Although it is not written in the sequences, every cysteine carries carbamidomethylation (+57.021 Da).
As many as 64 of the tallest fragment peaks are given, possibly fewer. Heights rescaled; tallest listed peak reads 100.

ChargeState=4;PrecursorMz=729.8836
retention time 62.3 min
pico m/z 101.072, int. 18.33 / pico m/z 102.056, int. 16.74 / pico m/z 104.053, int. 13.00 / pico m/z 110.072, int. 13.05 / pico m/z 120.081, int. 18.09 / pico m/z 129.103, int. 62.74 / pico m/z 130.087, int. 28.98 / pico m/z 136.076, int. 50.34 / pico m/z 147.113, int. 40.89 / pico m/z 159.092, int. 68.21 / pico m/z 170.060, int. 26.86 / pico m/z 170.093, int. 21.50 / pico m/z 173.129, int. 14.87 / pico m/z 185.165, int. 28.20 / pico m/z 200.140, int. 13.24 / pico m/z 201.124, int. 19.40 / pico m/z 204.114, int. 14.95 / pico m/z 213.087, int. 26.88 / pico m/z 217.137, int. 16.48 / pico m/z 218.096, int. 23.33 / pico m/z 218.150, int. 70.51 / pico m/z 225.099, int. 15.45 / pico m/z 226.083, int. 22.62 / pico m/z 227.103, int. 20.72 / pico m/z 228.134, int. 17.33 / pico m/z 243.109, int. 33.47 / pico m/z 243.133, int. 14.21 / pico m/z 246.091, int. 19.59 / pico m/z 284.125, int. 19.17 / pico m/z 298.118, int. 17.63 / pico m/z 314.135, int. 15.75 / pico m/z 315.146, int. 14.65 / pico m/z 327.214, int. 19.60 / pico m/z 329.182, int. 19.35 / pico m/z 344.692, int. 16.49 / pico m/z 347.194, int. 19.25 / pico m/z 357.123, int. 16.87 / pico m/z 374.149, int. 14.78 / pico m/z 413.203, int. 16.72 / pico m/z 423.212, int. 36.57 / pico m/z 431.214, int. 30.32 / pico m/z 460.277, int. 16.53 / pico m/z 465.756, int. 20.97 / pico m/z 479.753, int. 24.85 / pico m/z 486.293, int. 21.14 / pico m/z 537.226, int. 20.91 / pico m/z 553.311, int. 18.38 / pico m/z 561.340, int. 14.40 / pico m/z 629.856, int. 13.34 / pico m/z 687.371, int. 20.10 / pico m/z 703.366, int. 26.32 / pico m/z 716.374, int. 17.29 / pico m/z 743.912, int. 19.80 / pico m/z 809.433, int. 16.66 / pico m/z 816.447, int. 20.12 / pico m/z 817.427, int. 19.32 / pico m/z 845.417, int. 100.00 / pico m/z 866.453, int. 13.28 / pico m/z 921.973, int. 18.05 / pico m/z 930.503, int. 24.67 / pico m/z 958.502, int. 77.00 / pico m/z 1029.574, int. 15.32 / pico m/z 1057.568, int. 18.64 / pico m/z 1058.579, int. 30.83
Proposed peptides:
1. IGRPEYELVQNMIDTVNKLNELEAK | firm
PTMs: none; Precursor error: -0.3 ppm; Bonds covered: 18 of 24; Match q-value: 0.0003; Neutral mass: 2915.505 Da
Annotated peaks:
Q immonium 101.072
E immonium 102.056
M immonium 104.053
y1-H2O 129.103
y1-NH3 130.087
Y immonium 136.076
y1 147.113
y2-H2O 200.140
y2-NH3 201.124
internal-NM-CO 218.096
y2 218.150
internal-PE 227.103
internal-VQ 228.134
internal-QN 243.109
internal-EL 243.133
internal-NM 246.091
b3 327.214
y3-H2O 329.182
y3 347.194
internal-QNM 374.149
b7²⁺ 423.212
y4 460.277
b8²⁺ 479.753
b5 553.311
y11²⁺ 629.856
y12²⁺ 687.371
y6 703.366
b6 716.374
y13²⁺ 743.912
y14²⁺ 809.433
y7 816.447
a7 817.427
b7 845.417
y15²⁺ 866.453
y16-NH3²⁺ 921.973
a8 930.503
b8 958.502
a9 1029.574
b9 1057.568
y9 1058.579

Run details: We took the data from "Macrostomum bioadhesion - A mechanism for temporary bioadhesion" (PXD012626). Organism: Macrostomum lignano. For digestion, trypsin was used. Fragmentation by HCD; spectra measured on Q Exactive.